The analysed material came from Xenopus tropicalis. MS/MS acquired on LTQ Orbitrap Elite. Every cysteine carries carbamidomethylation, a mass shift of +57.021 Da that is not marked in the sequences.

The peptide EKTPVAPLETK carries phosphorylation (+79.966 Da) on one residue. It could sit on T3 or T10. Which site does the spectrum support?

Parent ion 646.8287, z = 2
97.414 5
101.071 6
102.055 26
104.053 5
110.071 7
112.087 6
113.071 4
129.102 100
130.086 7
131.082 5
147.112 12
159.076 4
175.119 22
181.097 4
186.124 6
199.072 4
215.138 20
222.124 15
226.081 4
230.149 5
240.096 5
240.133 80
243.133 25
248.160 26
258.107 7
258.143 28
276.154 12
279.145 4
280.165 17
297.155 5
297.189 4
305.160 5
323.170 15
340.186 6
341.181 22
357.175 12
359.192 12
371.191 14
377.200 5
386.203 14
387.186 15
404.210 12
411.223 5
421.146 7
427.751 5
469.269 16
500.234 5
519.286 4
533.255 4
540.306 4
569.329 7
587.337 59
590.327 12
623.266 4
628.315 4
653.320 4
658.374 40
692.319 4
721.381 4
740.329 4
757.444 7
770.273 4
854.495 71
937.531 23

With the modification on T3 there is a fit to y5 at 587.337, y6 at 658.374 and y8 at 854.495; with it on T10 there is not. The site turns out to be T3: EKT(+79.97)PVAPLETK.

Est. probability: 0.99
Fragment assignments:
y1	147.11
y2	248.16
y3	377.20
y5	587.34
y6	658.37
y7	757.44
y8	854.50
y8++	427.75
b2	258.14
y1-H2O	129.10
y1-NH3	130.09
y3-H2O	359.19
y5-H2O	569.33
y9-H3PO4	937.53
y9-H3PO4++	469.27
b2-H2O	240.13
b3-H3PO4	341.18
b3-H2O	421.15
a1	102.06
a2	230.15
internal-LE-CO	215.14
internal-LE	243.13
internal-PLE	340.19
internal-APLE	411.22